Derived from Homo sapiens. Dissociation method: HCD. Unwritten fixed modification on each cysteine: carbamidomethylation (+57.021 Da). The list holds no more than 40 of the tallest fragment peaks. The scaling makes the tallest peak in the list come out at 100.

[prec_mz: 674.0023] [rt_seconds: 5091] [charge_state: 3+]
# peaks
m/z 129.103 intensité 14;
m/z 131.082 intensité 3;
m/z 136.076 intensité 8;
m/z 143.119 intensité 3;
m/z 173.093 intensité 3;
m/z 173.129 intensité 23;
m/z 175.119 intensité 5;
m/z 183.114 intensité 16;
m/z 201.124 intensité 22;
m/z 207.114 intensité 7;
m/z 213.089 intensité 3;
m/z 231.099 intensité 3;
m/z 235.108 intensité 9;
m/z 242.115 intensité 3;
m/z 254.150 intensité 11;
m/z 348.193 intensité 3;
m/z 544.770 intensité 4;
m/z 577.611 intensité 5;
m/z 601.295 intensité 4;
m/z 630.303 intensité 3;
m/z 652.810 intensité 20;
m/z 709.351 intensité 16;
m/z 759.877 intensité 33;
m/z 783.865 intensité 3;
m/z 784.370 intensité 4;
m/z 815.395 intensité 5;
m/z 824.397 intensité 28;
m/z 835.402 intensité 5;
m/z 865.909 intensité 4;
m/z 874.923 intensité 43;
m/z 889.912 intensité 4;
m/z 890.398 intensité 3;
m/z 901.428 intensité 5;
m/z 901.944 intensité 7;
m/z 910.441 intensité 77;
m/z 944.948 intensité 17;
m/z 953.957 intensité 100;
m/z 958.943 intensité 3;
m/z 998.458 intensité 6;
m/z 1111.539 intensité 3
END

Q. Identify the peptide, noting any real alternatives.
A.
1. ISATETLSEEEQEELRR: 99%

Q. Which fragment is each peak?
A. 173.093 (int AT) | 173.129 (a2) | 175.119 (y1) | 183.114 (b2-H2O) | 201.124 (b2) | 213.089 (int TE-H2O) | 231.099 (int TE) | 254.150 (b3-H2O) | 544.770 (y8++) | 652.810 (y10++) | 709.351 (y11++) | 759.877 (y12++) | 815.395 (y13-H2O++) | 824.397 (y13++) | 865.909 (y14-H2O++) | 874.923 (y14++) | 901.428 (y15-H2O++) | 910.441 (y15++) | 944.948 (y16-H2O++) | 953.957 (y16++)

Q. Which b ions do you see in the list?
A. b2.